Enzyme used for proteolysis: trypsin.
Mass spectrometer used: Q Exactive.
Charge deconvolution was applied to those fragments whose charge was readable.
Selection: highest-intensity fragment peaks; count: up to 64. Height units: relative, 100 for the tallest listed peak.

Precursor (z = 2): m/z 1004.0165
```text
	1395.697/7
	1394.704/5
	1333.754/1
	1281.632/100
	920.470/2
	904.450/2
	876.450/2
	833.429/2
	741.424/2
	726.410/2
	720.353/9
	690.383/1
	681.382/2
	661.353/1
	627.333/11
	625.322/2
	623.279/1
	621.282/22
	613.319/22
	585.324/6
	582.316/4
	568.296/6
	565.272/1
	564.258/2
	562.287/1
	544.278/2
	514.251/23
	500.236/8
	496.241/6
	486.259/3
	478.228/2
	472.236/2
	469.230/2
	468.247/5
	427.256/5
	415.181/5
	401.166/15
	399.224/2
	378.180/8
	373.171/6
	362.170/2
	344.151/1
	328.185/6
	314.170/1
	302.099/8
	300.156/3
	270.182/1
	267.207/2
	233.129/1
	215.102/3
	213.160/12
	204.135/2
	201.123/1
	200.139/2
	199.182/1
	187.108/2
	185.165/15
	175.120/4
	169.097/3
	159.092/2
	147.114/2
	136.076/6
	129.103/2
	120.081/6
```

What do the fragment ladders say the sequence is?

The precursor has m/z 1004.0165 and charge 2+, which gives a neutral mass of 2006.018 Da.

Beginning at water plus a proton (19.018), read the y ions from the C-terminus:
y1 147.114: +128.096 = K
y2 204.135: +57.021 = G
y? 378.180: +174.045 = tentatively S + S
y? 564.258: +186.078 = W
y? 621.282: +57.024 = G
y? 720.353: +99.071 = V
y? 833.429: +113.076 = L/I
y? 920.470: +87.041 = S
y? 1281.632: +361.162 = a gap, left open
y? 1394.704: +113.072 = L/I
Spacing between the final y ion and MH+: 612.32 = a gap, left open

In the b series, reading runs from the N-terminus and begins at a proton (1.007):
b2 213.160: +212.153 = a gap (could be L/I + V, in either order)
b3 270.182: +57.022 = G
b4 399.224: +129.042 = E
b5 514.251: +115.027 = D
b6 613.319: +99.068 = V
b7 726.410: +113.091 = L/I

Putting the steps together: [212.153]GEDVL[361.162]SLVGW[174.045]GK. This is not a full sequence. Leu and Ile weigh the same, so both are written L.

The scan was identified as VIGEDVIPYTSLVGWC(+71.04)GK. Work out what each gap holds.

212.153 Da is VI, whose residues add up to 212.152.
361.162 Da is PYT, whose residues add up to 361.164.
174.045 Da is C(+71.04), whose residues add up to 174.046.
Peptide mass: 2006.018 Da (calculated).

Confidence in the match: 90%
Annotated peaks: 147.11 [y1], 204.14 [y2], 378.18 [y3], 564.26 [y4], 621.28 [y5], 720.35 [y6], 833.43 [y7], 920.47 [y8], 1281.63 [y11], 1394.70 [y12], 213.16 [b2], 270.18 [b3], 399.22 [b4], 514.25 [b5], 613.32 [b6], 726.41 [b7], 129.10 [y1-H2O], 187.11 [y2-NH3], 496.24 [b5-H2O], 185.17 [a2], 486.26 [a5], 585.32 [a6], 201.12 [int(SL)], 215.10 [int(DV)], 300.16 [int(IGE)], 302.10 [int(GED)], 328.19 [int(DVI)], 362.17 [int(PYT)], 401.17 [int(GEDV)], 415.18 [int(IGED)], 562.29 [int(PYTSL)], 661.35 [int(PYTSLV)], 136.08 [immonium Y], 159.09 [immonium W], 1395.70 [y12 13C]